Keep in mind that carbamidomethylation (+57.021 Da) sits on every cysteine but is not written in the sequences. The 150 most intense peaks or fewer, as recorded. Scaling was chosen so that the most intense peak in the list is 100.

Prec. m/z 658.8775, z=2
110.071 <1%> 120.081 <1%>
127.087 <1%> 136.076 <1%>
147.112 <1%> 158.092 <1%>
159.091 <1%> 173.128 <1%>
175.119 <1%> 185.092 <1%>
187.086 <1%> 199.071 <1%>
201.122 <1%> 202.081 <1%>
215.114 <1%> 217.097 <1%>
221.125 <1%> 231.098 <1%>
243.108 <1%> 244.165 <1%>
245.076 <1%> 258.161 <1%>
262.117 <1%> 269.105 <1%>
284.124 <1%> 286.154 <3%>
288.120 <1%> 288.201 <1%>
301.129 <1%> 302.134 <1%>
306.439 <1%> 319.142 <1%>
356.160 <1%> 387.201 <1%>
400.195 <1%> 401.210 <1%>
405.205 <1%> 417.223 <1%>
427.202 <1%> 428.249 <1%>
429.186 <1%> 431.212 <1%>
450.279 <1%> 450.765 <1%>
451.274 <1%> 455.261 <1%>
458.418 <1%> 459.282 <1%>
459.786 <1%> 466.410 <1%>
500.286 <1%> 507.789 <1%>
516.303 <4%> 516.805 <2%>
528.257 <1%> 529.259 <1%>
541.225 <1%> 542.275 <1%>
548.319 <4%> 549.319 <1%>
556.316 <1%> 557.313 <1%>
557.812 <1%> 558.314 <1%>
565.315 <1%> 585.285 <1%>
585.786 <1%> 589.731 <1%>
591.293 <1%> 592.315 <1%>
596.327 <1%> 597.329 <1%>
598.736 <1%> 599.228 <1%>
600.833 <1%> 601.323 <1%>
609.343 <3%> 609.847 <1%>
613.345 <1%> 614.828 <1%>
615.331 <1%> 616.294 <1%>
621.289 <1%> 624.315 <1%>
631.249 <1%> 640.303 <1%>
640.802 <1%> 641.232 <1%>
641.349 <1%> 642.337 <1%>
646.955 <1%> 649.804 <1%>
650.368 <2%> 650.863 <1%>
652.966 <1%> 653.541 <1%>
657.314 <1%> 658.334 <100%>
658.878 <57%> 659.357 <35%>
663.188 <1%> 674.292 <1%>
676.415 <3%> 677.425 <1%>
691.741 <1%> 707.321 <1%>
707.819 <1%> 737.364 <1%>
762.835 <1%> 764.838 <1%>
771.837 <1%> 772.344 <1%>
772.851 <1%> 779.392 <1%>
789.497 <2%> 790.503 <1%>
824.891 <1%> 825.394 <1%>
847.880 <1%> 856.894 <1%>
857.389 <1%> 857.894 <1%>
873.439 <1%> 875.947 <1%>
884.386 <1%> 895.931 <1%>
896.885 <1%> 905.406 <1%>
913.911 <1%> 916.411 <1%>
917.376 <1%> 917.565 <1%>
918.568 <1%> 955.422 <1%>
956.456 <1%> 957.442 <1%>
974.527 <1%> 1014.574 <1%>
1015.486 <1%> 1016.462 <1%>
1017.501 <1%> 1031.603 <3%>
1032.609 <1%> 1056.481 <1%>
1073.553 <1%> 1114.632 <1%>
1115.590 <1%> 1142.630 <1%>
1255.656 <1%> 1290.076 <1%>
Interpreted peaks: 175.119 y1 +R, 288.201 y2 +I, 548.319 y4 +PY, 676.415 y5 +K, 789.497 y6 +I, 917.565 y7 +Q, 459.282 y7++, 1031.603 y8 +N, 516.303 y8++, 609.343 y9++ +W, 286.154 b2 +VW, 400.195 b3 +N, 528.257 b4 +Q, 641.349 b5 +I, 1142.630 b9, 158.092 y1-NH3, 450.765 y7-NH3++, 1014.574 y8-NH3, 507.789 y8-NH3++, 600.833 y9-NH3++, 624.315 b5-NH3, 258.161 a2, 613.345 a5, 650.368 precursor-NH3++, 658.878 precursor++, 215.114 NQ-CO internal, 243.108 NQ internal, 301.129 WN internal, 429.186 WNQ internal, 542.275 WNQI internal, 136.076 imm(Y), 159.091 imm(W), 459.786 y7++ isotope, 516.805 y8++ isotope, 529.259 b4 isotope, 549.319 y4 isotope, 609.847 y9++ isotope, 790.503 y6 isotope, 918.568 y7 isotope, 1032.609 y8 isotope
Leading candidate: VWNQIKPYIR (confident)
Mods: none | Theoretical neutral mass: 1315.7401 Da | Error: +0.3 ppm | Intensity explained: 38%

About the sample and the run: Conditions of this sample: run type: standard. Precursor fragmentation: HCD. Source: synthetic peptides.